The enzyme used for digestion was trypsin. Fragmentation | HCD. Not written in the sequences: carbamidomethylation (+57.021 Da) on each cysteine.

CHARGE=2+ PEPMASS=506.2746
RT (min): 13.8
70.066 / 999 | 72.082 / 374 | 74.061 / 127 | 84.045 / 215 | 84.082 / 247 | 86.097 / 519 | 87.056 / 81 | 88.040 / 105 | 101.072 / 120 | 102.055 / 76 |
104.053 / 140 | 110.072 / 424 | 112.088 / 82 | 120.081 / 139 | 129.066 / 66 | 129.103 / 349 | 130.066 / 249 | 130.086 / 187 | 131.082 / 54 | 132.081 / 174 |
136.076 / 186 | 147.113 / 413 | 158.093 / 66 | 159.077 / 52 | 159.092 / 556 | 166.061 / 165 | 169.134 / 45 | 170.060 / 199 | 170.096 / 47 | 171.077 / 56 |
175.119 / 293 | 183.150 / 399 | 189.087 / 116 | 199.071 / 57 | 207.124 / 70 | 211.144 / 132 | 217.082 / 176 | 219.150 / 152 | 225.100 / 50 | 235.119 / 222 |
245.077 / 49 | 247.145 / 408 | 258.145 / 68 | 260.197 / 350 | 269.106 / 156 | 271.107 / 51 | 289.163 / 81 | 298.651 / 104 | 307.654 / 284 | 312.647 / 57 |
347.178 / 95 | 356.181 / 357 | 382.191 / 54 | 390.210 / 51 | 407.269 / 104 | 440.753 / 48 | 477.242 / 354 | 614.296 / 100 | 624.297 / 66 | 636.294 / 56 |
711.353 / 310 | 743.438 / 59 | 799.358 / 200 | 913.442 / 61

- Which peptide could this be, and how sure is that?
  MHLNQIQK [high]

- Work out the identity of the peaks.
  m/z 84.045: Q-NH3 immonium
m/z 84.082: K-NH3 immonium
m/z 86.097: L/I immonium
m/z 87.056: N immonium
m/z 101.072: Q immonium
m/z 104.053: M immonium
m/z 110.072: H immonium
m/z 129.103: y1-H2O
m/z 130.086: y1-NH3
m/z 147.113: y1
m/z 258.145: y2-NH3
m/z 269.106: b2
m/z 312.647: b5++
m/z 382.191: b3
m/z 440.753: y7++
m/z 624.297: b5
m/z 743.438: y6

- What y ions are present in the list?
  y1, y6 and y7.

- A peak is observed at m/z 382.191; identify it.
  The ion observed at m/z 382.191 is b3. It represents the first 3 residues (MHL), charge 1+.

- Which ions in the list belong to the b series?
  b2, b3 and b5.